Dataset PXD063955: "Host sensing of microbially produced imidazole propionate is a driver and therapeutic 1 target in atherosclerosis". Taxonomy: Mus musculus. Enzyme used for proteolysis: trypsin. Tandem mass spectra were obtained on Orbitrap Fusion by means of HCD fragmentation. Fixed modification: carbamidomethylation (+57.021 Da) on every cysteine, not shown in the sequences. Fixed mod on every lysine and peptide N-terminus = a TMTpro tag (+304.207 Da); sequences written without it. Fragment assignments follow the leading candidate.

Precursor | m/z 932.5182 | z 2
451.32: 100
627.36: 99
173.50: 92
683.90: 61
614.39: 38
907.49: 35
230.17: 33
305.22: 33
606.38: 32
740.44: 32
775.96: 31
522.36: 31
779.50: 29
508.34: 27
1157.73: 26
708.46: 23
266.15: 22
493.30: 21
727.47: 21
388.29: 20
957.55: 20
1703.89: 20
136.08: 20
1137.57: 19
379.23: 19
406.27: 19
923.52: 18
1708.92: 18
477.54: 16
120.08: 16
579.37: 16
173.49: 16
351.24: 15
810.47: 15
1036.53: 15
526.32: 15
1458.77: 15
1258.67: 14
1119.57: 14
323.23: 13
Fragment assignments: y1 at 451.32, y2 at 614.39, y3 at 727.47, y5 at 957.55, y7 at 1258.67, y9 at 1458.77, b1 at 406.27, b2 at 493.30, b3 at 606.38, b5 at 907.49, b6 at 1036.53, b7 at 1137.57, b7-H2O at 1119.57, precursor-H2O++ at 923.52, immonium Y at 136.08, whole tag at 305.22
Candidate sequences: {"TSIWDETLYK": 0.99}
Share of listed intensity explained: 38% | Bond coverage: 8 of 9 | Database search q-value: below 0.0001 | Observed mass: 1863.022 Da